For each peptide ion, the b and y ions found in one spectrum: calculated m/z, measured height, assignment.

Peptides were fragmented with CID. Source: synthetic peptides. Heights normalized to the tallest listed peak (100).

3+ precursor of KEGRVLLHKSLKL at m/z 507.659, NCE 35
260.20/7 (y_2)
285.67/2 (b_5²⁺)
342.21/5 (b_6²⁺)
363.24/17 (y_6²⁺)
373.28/7 (y_3)
398.76/10 (b_7²⁺)
419.78/5 (y_7²⁺)
460.31/14 (y_4)
467.29/31 (b_8²⁺)
471.27/7 (b_4)
476.32/7 (y_8²⁺)
525.86/2 (y_9²⁺)
531.33/24 (b_9²⁺)
574.85/5 (b_10²⁺)
588.41/17 (y_5)
603.91/5 (y_10²⁺)
631.39/95 (b_11²⁺)
632.42/48 (y_11²⁺)
695.44/50 (b_12²⁺)
696.94/100 (y_12²⁺)
725.47/10 (y_6)
796.50/12 (b_7)
838.55/2 (y_7)
933.56/5 (b_8)

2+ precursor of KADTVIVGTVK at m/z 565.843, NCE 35
200.14/6 (b_2)
246.18/6 (y_2)
258.14/2 (b_5²⁺)
315.17/17 (b_3)
347.23/5 (y_3)
364.22/2 (b_7²⁺)
392.73/2 (b_8²⁺)
404.25/26 (y_4)
408.76/2 (y_8²⁺)
416.21/4 (b_4)
443.26/4 (b_9²⁺)
466.28/4 (y_9²⁺)
492.79/4 (b_10²⁺)
501.80/6 (y_10²⁺)
503.32/31 (y_5)
515.28/15 (b_5)
616.40/57 (y_6)
628.37/21 (b_6)
715.47/32 (y_7)
727.43/24 (b_7)
784.46/12 (b_8)
816.52/55 (y_8)
885.50/14 (b_9)
931.55/79 (y_9)
984.57/32 (b_10)
1002.58/100 (y_10)

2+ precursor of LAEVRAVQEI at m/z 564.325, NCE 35
185.13/6 (b_2)
261.14/10 (y_2)
314.17/7 (b_3)
389.20/22 (y_3)
413.24/5 (b_4)
434.26/9 (b_8²⁺)
472.26/8 (y_8²⁺)
488.27/3 (y_4)
498.78/100 (b_9²⁺)
507.78/8 (y_9²⁺)
569.34/3 (b_5)
640.38/7 (b_6)
715.41/11 (y_6)
739.45/53 (b_7)
814.48/7 (y_7)
867.50/54 (b_8)
943.52/13 (y_8)
996.55/14 (b_9)
1014.56/2 (y_9)